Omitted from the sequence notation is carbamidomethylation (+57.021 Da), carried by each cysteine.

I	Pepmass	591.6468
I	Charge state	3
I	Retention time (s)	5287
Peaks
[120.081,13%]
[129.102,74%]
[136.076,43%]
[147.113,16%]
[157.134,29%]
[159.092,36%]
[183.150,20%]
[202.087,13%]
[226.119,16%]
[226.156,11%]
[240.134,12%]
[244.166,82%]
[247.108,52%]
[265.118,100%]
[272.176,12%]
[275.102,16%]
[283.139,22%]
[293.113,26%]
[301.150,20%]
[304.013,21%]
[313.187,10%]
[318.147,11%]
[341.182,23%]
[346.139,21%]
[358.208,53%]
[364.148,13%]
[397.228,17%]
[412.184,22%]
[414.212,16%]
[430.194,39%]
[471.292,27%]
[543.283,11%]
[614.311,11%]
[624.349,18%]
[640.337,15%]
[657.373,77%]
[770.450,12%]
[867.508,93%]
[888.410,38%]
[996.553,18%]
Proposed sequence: EYAIGDKEPIWINPK (prob. 99%)
Modifications: none; Formula: C83H125N19O24; Calculated monoisotopic mass: 1771.9145 Da; Intensity explained: 74%; Backbone bonds with an ion: 10 of 14; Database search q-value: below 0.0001; Protein match: Biotin sulfoxide reductase (bisC, A0AAI8MPH3); Protein's organism: Helicobacter cinaedi; Residues the ladder does not order: E1-Y2, I4-K7
Fragment ions: y1 +K = 147.113; y2 +P = 244.166; y3 +N = 358.208; y4 +I = 471.292; y5 +W = 657.373; y6 +I = 770.450; y7 +P = 867.508; y8 +E = 996.553; b2 +EY = 293.113; b3 +A = 364.148; y1-H2O = 129.102; y2-H2O = 226.156; y3-NH3 = 341.182; b2-H2O = 275.102; b3-H2O = 346.139; b8-H2O = 888.410; a2 = 265.118; internal-GDK = 301.150; internal-WIN = 414.212; internal-GDKE = 430.194; internal-PIWIN = 624.349; Imm-Y = 136.076; Imm-W = 159.092

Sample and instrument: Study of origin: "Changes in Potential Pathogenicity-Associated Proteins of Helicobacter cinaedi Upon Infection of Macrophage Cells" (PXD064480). Material from Helicobacter cinaedi CCUG 18818 = ATCC BAA-847 was analysed. Sample details: strain: ATCC BAA-847. The peptides result from digestion with trypsin. Source instrument: Q Exactive HF.